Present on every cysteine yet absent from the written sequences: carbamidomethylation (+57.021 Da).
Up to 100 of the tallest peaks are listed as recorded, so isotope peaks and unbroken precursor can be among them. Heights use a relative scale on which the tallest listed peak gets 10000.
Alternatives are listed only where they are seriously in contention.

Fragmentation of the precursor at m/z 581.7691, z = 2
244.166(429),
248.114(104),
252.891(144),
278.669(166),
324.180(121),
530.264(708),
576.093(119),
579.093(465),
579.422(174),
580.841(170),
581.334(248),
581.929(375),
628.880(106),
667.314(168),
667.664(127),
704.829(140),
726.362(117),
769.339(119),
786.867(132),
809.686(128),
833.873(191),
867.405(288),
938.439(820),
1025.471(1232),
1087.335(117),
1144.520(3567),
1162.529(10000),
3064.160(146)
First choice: HSAFQSTCPK (confidence 90%)
PTMs: only the fixed ones
Theoretical neutral mass: 1161.5237 Da
Precursor mass error: -0.0 ppm
Explained intensity: 62%
Protein's organism: Nematostella vectensis
Peak identities:
y2 244.166
y7 867.405
y8 938.439
y9 1025.471
prec 1162.529

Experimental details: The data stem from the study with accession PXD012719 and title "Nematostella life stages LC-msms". This one is from Nematostella vectensis. Digestion enzyme: trypsin. Tandem mass spectra were obtained on Q Exactive. Peaks come from MaxQuant's processed lists, in which most multiply charged fragments are given as 1+.